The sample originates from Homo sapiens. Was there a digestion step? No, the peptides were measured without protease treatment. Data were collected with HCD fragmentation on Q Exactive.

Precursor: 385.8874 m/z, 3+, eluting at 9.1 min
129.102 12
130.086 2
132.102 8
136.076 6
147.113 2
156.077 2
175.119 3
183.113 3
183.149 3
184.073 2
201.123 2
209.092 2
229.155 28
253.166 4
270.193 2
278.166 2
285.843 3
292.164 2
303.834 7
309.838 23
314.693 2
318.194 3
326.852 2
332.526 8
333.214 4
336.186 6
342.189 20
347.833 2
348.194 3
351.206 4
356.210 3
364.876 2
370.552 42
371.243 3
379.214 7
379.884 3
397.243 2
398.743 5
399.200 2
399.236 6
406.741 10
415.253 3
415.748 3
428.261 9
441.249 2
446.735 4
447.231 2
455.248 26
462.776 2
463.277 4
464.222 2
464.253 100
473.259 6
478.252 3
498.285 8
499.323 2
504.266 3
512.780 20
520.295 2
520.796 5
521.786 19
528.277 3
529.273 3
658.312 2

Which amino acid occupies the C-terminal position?
L/I (leucine or isoleucine).

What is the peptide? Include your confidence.
IREERKDPL (firm, 99%)

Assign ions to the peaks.
464.25 b7(2+) | 229.16 y2 | 455.25 y4-NH3 | 512.78 b8(2+) | 521.79 y8(2+) | 406.74 b6(2+) | 132.10 y1 | 379.21 y6(2+) | 399.24 b3 | 253.17 b2-NH3 | 504.27 b8-NH3(2+) | 348.19 y8(3+) | 379.88 precursor-H2O(3+) | 371.24 a3 | 528.28 b4 | 529.27 int. ERKD | 270.19 b2 | 314.69 y5(2+)